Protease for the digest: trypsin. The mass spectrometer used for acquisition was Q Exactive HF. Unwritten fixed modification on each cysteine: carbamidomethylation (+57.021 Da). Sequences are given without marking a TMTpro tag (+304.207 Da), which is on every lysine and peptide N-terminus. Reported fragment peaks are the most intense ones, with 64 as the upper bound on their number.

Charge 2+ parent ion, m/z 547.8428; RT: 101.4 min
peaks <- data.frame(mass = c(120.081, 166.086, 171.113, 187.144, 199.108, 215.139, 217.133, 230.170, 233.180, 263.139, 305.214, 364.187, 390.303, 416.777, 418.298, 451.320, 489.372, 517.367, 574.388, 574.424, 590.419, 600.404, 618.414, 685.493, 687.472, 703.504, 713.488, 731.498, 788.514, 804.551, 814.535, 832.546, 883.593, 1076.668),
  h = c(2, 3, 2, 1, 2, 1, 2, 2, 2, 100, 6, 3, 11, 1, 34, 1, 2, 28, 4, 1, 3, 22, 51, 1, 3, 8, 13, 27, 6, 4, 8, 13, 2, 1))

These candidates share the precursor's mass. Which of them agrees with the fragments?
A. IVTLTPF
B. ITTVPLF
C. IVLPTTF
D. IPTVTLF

Best fit: A

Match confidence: 0.99
Ions assigned:
- imm F, 120.081
- y1, 166.086
- internal-TP-CO, 171.113
- internal-TL-CO, 187.144
- internal-TP, 199.108
- internal-TL, 215.139
- y2, 263.139
- cleaved tag, 305.214
- y3, 364.187
- a1, 390.303
- b1, 418.298
- a2, 489.372
- b2, 517.367
- a3, 590.419
- b3-H2O, 600.404
- b3, 618.414
- a4, 703.504
- b4-H2O, 713.488
- b4, 731.498
- a5, 804.551
- b5-H2O, 814.535
- b5, 832.546